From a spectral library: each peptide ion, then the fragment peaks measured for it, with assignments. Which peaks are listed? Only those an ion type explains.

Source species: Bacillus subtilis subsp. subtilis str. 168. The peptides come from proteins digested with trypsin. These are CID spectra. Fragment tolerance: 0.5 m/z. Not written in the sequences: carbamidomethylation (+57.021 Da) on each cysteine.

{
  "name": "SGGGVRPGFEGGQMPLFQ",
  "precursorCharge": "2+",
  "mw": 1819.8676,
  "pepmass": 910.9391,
  "peak_list": [[294.2, 0.078, "y2+"], [504.3, 0.396, "y4+"], [514.4, 0.233, "b6+"], [635.4, 0.115, "y5+"], [764.5, 0.231, "b16++"], [815.5, 0.080, "b9+"], [820.3, 0.041, "y7+"], [838.1, 1.000, "b17++"], [877.4, 0.096, "y8+"], [944.5, 0.079, "b10+"], [1186.6, 0.197, "b13+"], [1307.6, 0.249, "y12+"], [1308.7, 0.053, "y12+ iso1"], [1317.7, 0.756, "b14+"], [1318.6, 0.251, "b14+ iso1"], [1463.7, 0.083, "y13+"], [1527.9, 0.221, "b16+"], [1529.0, 0.088, "b16+ iso1"], [1674.9, 0.047, "b17+"]]
}
ID confidence: very strong

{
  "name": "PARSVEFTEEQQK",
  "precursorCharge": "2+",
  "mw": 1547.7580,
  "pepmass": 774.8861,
  "peak_list": [[258.2, 0.156, "y2-NH3+"], [385.2, 0.155, "y3-H2O+ or b7-H2O++"], [386.3, 0.310, "y3-NH3+"], [511.3, 0.146, "b5+"], [514.3, 0.224, "y4-H2O+"], [532.3, 0.288, "y4+"], [573.9, 0.155, "b10++"], [640.4, 0.724, "b6+"], [641.4, 0.230, "b6+ iso1"], [762.3, 0.156, "y6+"], [766.1, 1.000, "parent-H2O++"], [787.5, 0.298, "b7+"], [788.4, 0.159, "b7+ iso1"], [888.6, 0.406, "b8+"], [909.4, 0.398, "y7+"], [910.6, 0.162, "y7+ iso1"], [1017.5, 0.862, "b9+"], [1018.6, 0.312, "b9+ iso1"], [1038.4, 0.116, "y8+"], [1118.6, 0.113, "a10+"], [1146.6, 0.955, "b10+"], [1147.6, 0.381, "b10+ iso1"], [1224.7, 0.132, "y10+"], [1274.6, 0.836, "b11+"], [1275.6, 0.549, "b11+ iso1"], [1402.7, 0.231, "b12+"], [1403.7, 0.143, "b12+ iso1"]]
}
ID confidence: very strong

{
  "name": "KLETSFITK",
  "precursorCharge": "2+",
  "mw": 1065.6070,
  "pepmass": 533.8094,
  "peak_list": [[225.1, 0.069, "b2-NH3+"], [242.2, 0.051, "b2+"], [248.1, 0.110, "y2+"], [371.2, 0.092, "b3+"], [524.6, 0.808, "parent-H2O++"], [595.4, 0.081, "y5+"], [696.4, 0.377, "y6+"], [706.5, 0.109, "b6+"], [807.5, 0.089, "y7-H2O+"], [819.4, 0.250, "b7+"], [825.5, 1.000, "y7+"], [826.5, 0.142, "y7+ iso1"], [920.5, 0.194, "b8+"], [938.5, 0.947, "y8+"], [939.5, 0.182, "y8+ iso1"]]
}
ID confidence: very strong